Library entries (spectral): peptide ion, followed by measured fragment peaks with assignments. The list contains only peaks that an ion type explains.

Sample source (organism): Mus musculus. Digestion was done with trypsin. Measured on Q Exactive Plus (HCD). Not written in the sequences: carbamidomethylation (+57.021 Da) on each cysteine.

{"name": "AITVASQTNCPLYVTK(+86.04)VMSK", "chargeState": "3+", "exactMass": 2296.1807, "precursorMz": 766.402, "masses": [129.1022,133.0435,136.0760,147.1128,157.1340,173.1289,183.1495,185.1291,201.1239,211.1443,216.0994,234.1451,268.1664,286.1787,314.2074,316.1873,365.1862,367.2336,374.2065,397.2455,415.2551,464.2559,678.3914,779.4362,878.5058,1041.5688,1046.5004,1154.6428,1251.7133], "heights": [20,29,70,25,100,32,53,68,38,35,31,45,54,40,15,30,48,36,19,17,39,31,37,85,76,75,23,18,49], "assignment": ["y1-H2O","imm. C(cam)","imm. Y","y1","a2","internal TV-CO","internal PL-CO","b2","internal TV","internal PL","internal SQ","y2","b3-H2O","b3","internal K(+86.04)V","internal TK(+86.04)","y3","b4-H2O","internal PLY","internal VTK(+86.04)-H2O","internal VTK(+86.04)","y4","y5","y6","y7","y8","b10","y9","y10"]}
Confidence in the match: 0.90